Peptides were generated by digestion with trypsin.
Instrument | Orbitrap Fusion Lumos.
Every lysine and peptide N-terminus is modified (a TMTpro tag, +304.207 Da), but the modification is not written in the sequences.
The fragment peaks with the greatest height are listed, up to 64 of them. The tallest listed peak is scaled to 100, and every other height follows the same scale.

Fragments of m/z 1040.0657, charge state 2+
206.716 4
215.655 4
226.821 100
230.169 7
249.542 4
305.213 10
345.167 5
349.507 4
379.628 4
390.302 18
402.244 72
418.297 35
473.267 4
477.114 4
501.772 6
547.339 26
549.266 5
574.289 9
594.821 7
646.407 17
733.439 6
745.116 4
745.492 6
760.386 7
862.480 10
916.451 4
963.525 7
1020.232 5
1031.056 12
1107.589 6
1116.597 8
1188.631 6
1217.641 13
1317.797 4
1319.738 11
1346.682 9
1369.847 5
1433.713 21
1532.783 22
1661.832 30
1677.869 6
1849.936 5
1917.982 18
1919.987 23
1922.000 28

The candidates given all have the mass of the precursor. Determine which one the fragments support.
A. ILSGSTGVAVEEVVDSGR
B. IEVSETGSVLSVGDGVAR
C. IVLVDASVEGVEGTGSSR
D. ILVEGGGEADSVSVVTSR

Answer: B

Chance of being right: 99%
Fragment assignments: 402.244 = y4; 574.289 = y6; 760.386 = y8; 1116.597 = y12; 1217.641 = y13; 1346.682 = y14; 1433.713 = y15; 1532.783 = y16; 1661.832 = y17; 418.297 = b1; 547.339 = b2; 646.407 = b3; 733.439 = b4; 862.480 = b5; 963.525 = b6; 1107.589 = b8; 1319.738 = b10; 1677.869 = b14; 1188.631 = b9-18; 390.302 = a1; 1031.056 = p-18^2; 305.213 = tag ion